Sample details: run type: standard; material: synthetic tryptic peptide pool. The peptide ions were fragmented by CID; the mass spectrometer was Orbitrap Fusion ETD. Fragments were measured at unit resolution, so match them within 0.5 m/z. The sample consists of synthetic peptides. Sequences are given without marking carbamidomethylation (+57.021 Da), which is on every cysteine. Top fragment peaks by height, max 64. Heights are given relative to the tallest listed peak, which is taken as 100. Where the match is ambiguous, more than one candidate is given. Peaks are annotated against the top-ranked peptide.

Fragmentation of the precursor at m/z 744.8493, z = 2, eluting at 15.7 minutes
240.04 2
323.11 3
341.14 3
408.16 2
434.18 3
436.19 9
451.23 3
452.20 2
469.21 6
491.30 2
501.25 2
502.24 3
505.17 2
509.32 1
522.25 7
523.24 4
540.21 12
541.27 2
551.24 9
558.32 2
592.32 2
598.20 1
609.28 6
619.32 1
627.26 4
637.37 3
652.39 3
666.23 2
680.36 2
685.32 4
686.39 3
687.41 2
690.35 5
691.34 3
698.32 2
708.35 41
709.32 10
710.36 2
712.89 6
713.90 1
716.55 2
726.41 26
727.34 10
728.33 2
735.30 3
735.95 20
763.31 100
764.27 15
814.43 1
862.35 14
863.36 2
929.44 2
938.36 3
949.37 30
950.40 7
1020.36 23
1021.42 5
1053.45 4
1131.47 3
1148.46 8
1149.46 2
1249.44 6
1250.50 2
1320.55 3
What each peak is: 323.11 (b4-18), 341.14 (b4), 436.19 (y4), 451.23 (b5-18), 469.21 (b5), 522.25 (b6-18), 540.21 (b6), 541.27 (b6 13C), 551.24 (y5), 609.28 (b7-18), 627.26 (b7), 666.23 (y6), 698.32 (a8), 708.35 (b8-18), 726.41 (b8), 727.34 (b8 13C), 735.95 (p-18^2), 763.31 (y7), 764.27 (y7 13C), 862.35 (y8), 863.36 (y8 13C), 938.36 (b10), 949.37 (y9), 950.40 (y9 13C), 1020.36 (y10), 1021.42 (y10 13C), 1053.45 (b11), 1131.47 (y11-17), 1148.46 (y11), 1149.46 (y11 13C), 1249.44 (y12), 1250.50 (y12 13C), 1320.55 (y13)
Suggested sequence: PAATQASVPDDSSSR
Est. probability: 0.99
Calculated monoisotopic mass: 1487.6852 Da
Matched intensity: 82%
Backbone bonds with an ion: 10 of 14
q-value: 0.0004
Measured neutral mass: 1487.684 Da
Residues whose order the peaks leave open: P1-A2, S12-R15